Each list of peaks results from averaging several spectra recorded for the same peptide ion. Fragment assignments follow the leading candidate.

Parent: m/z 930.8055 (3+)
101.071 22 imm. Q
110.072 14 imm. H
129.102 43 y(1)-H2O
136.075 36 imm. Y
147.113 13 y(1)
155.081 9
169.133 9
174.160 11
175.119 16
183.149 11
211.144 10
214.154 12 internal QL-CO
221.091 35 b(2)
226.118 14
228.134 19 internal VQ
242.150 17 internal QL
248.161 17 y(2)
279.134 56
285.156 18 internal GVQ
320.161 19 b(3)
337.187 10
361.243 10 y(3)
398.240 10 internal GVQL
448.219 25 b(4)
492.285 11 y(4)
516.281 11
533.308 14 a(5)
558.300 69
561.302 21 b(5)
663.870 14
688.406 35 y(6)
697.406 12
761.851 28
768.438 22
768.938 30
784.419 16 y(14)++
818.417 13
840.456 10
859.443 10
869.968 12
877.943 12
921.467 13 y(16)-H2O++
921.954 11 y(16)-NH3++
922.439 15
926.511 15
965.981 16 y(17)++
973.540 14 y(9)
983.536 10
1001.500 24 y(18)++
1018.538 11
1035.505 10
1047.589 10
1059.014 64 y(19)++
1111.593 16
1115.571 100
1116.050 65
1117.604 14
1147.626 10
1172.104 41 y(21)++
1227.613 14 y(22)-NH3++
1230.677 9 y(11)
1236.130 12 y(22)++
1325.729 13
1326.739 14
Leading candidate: YGVQLIDAAYEAHEEKGEVPVMITK
Est. probability: 99%
Runners-up: none found
Mods: none
Molecular formula: C125H196N30O40S
Cleavages seen: 15 of 24
Protein: 23S rRNA 5-hydroxycytidine C2501 synthase (rlhA, P76104)
Position in protein: 546-570
Organism: Escherichia coli
Order not fixed by the main ion series: Y1-G2, A9-E11, A12-E14, E15-K16, G17-V19, P20-V21

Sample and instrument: Sample: Escherichia coli. The fragmentation method was HCD.